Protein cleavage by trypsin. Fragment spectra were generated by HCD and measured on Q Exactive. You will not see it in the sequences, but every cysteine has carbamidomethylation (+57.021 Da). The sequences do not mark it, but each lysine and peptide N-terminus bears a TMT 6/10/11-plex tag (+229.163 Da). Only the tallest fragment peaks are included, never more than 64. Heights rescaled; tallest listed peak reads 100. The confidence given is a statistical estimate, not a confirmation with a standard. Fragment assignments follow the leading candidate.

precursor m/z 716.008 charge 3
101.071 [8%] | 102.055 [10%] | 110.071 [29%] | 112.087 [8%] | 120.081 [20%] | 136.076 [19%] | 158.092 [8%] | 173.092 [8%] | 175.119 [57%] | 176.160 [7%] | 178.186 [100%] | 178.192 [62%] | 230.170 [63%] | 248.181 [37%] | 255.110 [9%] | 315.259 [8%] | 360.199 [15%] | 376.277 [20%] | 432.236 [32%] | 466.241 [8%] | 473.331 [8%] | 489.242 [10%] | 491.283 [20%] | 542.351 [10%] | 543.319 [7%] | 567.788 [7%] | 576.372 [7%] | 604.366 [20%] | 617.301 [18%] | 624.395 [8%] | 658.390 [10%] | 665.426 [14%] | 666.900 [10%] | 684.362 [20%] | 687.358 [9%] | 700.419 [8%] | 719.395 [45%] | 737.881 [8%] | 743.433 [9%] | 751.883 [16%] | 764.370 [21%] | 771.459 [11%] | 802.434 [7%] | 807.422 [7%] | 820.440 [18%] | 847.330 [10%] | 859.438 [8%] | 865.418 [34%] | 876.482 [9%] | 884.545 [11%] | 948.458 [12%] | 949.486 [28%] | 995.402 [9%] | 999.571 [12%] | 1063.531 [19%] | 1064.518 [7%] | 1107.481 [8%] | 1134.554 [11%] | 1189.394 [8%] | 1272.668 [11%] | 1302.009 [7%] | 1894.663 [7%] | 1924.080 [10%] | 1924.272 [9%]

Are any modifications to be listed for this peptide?
Yes. To report: oxidation on M9.

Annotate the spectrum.
175.119 is y1 +R, 360.199 is y3 +NA, 489.242 is y4 +E, 617.301 is y5 +Q, 764.370 is y6 +F, 865.418 is y7 +T, 491.283 is b2 +FN, 604.366 is b3 +L, 719.395 is b4 +D, 820.440 is b5 +T, 949.486 is b6 +E, 1063.531 is b7 +N, 1134.554 is b8 +A, 158.092 is y1-17, 948.458 is y8-64, 802.434 is b5-18, 576.372 is a3, 101.071 is immonium Q, 102.055 is immonium E, 112.087 is immonium R-17, 120.081 is immonium F, 230.170 is whole tag

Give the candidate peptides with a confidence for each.
FNLDTENAM[Oxidation]TFQENAR
Match confidence: 99%

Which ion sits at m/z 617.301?
m/z 617.301, ion y5, the last 5 residues (QENAR), charge 1+.